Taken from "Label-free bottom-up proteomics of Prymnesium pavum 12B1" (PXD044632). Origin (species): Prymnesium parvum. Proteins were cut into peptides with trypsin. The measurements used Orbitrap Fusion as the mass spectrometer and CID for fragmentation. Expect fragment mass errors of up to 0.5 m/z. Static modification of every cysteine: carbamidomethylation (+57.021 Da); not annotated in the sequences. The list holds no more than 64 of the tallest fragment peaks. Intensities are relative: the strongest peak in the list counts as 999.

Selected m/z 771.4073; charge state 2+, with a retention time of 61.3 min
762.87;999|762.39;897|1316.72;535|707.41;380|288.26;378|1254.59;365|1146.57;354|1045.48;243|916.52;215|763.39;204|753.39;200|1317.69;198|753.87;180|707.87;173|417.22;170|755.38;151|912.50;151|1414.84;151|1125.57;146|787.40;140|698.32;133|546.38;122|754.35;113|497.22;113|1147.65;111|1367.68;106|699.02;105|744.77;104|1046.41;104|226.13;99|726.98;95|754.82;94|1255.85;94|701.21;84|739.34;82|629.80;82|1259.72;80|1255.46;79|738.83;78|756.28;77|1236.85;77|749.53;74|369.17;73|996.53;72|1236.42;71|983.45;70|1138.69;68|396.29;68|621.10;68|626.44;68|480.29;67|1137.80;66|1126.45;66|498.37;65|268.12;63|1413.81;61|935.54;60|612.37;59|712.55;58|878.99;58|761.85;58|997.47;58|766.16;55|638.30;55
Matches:
- KPGLTEEQIEEIR (0.99)
Modified residues: none
Precursor error: -6.2 ppm
Explained intensity: 59%
Bonds covered: 11 of 12
Residues whose order the peaks leave open: Q8-I9
Peak identities: y2 +IR = 288.26, y3 +E = 417.22, y4 +E = 546.38, y6 +QI = 787.40, y7 +E = 916.52, y8 +E = 1045.48, y9 +T = 1146.57, y10 +L = 1259.72, y11 +G = 1316.72, y12 +P = 1413.81, y12 2+ = 707.41, b2 +KP = 226.13, b4 +GL = 396.29, b5 +T = 497.22, b6 +E = 626.44, b7 +E = 755.38, b9 +QI = 996.53, b10 +E = 1125.57, b11 +E = 1254.59, b12 +I = 1367.68, y12-H2O 2+ = 698.32, b5-NH3 = 480.29, prec-H2O 2+ = 762.87, b7 13C = 756.28, b9 13C = 997.47, y8 13C = 1046.41, b10 13C = 1126.45, y9 13C = 1147.65, b11 13C = 1255.46, y11 13C = 1317.69